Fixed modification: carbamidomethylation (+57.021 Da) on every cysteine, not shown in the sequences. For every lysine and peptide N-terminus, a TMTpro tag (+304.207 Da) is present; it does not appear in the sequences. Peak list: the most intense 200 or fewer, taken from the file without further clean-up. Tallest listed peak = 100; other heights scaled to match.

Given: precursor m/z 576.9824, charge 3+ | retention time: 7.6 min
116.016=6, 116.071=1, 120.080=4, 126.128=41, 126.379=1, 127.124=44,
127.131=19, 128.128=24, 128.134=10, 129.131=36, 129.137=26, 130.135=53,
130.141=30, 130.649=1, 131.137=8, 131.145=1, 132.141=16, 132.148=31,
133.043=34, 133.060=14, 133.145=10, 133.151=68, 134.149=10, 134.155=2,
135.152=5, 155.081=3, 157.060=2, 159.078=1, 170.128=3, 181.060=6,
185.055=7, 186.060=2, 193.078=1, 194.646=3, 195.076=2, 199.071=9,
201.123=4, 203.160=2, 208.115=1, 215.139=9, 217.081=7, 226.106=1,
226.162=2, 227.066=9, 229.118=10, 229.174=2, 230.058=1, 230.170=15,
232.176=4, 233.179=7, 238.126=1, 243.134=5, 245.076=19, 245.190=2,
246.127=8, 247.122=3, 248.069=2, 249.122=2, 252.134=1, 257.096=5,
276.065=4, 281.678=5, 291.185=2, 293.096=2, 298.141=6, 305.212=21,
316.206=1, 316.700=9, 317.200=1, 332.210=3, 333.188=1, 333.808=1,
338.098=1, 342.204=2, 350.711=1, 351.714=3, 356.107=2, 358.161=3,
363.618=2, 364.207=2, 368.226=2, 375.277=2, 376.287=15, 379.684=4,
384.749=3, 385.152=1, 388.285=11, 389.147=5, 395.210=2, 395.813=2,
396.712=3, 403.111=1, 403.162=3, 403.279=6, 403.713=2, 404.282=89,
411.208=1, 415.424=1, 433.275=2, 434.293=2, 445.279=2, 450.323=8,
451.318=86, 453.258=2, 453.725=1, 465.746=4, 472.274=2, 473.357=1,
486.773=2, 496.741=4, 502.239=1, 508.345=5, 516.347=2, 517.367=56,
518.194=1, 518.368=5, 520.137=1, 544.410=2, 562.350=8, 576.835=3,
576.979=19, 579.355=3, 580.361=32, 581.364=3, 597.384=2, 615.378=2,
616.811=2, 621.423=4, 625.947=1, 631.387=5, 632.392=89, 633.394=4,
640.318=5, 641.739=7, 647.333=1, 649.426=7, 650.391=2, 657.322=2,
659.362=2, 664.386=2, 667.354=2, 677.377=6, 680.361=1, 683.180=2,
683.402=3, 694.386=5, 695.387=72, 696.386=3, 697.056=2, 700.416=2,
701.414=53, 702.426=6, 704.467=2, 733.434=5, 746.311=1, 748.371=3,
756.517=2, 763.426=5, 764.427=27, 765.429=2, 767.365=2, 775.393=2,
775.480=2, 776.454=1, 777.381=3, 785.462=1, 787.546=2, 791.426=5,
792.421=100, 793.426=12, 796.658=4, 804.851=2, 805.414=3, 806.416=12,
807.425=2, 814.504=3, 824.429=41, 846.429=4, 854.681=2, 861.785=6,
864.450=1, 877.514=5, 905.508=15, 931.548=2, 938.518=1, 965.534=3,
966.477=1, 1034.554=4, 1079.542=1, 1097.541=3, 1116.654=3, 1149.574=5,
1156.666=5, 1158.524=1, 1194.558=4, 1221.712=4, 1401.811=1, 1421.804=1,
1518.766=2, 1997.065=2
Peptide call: VIDCLEDEK, 0.99
Molecular formula: C62[13C]14H127N13[15N]4O25S | Calculated monoisotopic mass: 1727.9261 Da | Share of listed intensity explained: 74% | Backbone bonds with an ion: 8 of 8 | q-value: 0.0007 | Measured neutral mass: 1727.925 Da | Order taken from the database: none
Assigned peaks:
tag reporter	126.128
tag reporter	127.124
tag reporter	127.131
tag reporter	128.128
tag reporter	128.134
tag reporter	129.131
tag reporter	129.137
tag reporter	130.135
tag reporter	130.141
tag reporter	131.137
tag reporter	131.145
tag reporter	132.141
tag reporter	132.148
imm C(cam)	133.043
tag reporter	133.145
tag reporter	133.151
tag reporter	134.149
tag reporter	134.155
tag reporter	135.152
int ID-28	201.123
int LE-28	215.139
int ED-28	217.081
y1^2	226.162
int ED-18	227.066
int ID	229.118
int LE	243.134
int ED	245.076
int DC-28	248.069
int DC	276.065
y2-18^2	281.678
cleaved tag	305.212
int LED	358.161
a1	376.287
int CLE-18	385.152
int IDC	389.147
int CLE	403.162
y4-18^2	403.713
b1	404.282
y1-17	434.293
y1	451.318
b2	517.367
int DCLE	518.194
b2 iso1	518.368
y2-18	562.350
parent^3	576.979
y2	580.361
y2 iso1	581.364
b3	632.392
b3 iso1	633.394
y3-18	677.377
y3	695.387
y3 iso1	696.386
a4	764.427
a4 iso1	765.429
b4	792.421
b4 iso1	793.426
y4-18	806.416
y4-18 iso1	807.425
y4	824.429
a5	877.514
b5	905.508
b6	1034.554
y6-18	1079.542
y6	1097.541
b7	1149.574
y7-18	1194.558

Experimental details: Sample origin: Homo sapiens. Sample details: run type: fraction series; material: spinal cord tissue; extract: high-pH reversed-phase peptide fraction; fraction: 56. Protein digestion was performed with trypsin. Instrument and fragmentation method: Orbitrap Astral, HCD.